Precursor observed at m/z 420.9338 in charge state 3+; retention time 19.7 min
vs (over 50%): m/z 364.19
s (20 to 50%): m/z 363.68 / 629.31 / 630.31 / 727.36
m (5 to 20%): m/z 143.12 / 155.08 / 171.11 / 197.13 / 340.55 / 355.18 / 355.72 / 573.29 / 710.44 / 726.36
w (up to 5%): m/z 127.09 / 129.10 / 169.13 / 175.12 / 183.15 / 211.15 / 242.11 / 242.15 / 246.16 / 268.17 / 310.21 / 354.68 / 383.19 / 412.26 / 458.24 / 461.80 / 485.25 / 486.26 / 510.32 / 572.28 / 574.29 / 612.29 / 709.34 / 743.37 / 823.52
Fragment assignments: 175.12 (y1), 710.44 (y7), 355.72 (y7++), 823.52 (y8), 412.26 (y8++), 461.80 (y9++), 510.32 (y10++), 340.55 (y10+++), 171.11 (b2), 242.15 (b3), 143.12 (a2)
Best candidate: GLAPVLPGGPVKR - 0.90
Modified residues: none
Formula: C58H101N17O14
Calculated mass: 1259.7714 Da
Mass error: +6.5 ppm
Observed mass: 1259.780 Da
Another precursor seems to contribute: IPGSYFR (2+, m/z 420.23): 211.15 (b2), 268.17 (b3), 485.25 (y3), 572.28 (y4), 629.31 (y5), 726.36 (y6)

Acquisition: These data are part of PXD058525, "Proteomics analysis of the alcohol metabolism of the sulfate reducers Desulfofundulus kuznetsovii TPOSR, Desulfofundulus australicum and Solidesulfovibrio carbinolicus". The sample: material: cells; genotype: wild type; treatment: electron donor: ethanol; dose: 20 mM; medium: sulfate basal medium with cobalt and vitamin B12; time: mid-exponential phase. The digestion used trypsin. MS2 spectra: HCD, acquired on Orbitrap Exploris 480.